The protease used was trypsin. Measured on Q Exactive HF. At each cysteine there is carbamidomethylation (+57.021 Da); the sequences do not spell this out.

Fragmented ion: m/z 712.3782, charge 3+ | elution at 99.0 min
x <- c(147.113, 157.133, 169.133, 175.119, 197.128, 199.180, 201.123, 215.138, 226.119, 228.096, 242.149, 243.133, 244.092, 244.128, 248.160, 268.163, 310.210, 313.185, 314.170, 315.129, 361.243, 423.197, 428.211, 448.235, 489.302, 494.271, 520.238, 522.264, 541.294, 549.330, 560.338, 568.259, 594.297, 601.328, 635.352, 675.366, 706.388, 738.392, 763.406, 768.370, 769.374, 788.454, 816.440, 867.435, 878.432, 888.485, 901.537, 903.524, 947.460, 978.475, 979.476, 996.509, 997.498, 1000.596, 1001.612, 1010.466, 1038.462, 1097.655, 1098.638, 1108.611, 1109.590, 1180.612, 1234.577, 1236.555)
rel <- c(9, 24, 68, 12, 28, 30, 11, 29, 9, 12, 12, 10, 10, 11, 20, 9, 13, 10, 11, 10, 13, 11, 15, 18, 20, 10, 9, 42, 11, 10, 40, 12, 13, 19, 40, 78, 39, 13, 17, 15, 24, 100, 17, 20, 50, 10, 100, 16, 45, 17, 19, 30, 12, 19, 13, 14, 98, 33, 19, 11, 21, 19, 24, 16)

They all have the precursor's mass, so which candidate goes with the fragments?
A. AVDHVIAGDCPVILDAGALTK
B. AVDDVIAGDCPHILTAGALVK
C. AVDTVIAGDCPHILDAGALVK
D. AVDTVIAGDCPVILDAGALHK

A. How many b and y ions does each candidate match? 20 for A, 2 for B, 2 for C and 1 for D.

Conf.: 0.99
Fragment annotation:
mz,ion
147.113,y1
248.160,y2
361.243,y3
489.302,y5
560.338,y6
675.366,y7
788.454,y8
901.537,y9
1000.596,y10
1097.655,y11
549.330,y11^2
423.197,b4
522.264,b5
635.352,b6
706.388,b7
763.406,b8
878.432,b9
1038.462,b10
568.259,b11^2
1234.577,b12
494.271,a5
1010.466,a10
169.133,PV-CO internal
197.128,PV internal
215.138,LT internal
242.149,IAG internal
244.092,AGD internal
310.210,PVI internal
313.185,AGAL internal
315.129,DAGA internal